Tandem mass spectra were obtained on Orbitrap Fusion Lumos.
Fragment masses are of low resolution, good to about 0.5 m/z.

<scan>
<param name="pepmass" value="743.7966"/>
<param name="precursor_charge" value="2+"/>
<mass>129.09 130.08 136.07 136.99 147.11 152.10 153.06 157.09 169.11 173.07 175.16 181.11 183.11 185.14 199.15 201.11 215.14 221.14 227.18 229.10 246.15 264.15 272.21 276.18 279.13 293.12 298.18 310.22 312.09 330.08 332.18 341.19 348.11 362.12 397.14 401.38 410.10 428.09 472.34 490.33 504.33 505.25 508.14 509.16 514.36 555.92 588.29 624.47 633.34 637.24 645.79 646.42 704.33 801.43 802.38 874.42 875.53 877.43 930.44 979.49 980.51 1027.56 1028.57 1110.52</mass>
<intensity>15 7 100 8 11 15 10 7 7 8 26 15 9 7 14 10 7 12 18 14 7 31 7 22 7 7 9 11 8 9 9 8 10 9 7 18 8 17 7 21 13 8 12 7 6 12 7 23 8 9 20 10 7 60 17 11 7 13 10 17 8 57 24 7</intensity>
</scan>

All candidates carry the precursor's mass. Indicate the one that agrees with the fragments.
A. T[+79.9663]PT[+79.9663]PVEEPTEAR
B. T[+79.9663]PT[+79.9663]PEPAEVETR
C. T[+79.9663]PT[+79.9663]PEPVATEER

Answer: B

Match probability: 99%
Fragment annotation: 157.09: y1-H2O; 175.16: y1; 181.11: b2-H3PO4; 276.18: y2; 279.13: b2; 362.12: b3-H3PO4; 401.38: y7 2+; 504.33: y4; 514.36: y9 2+; 555.92: y10-H3PO4 2+; 588.29: b5-H3PO4; 633.34: y5; 704.33: y6; 801.43: y7; 802.38: y7 13C; 930.44: y8; 1027.56: y9; 1028.57: y9 13C; 1110.52: y10-H3PO4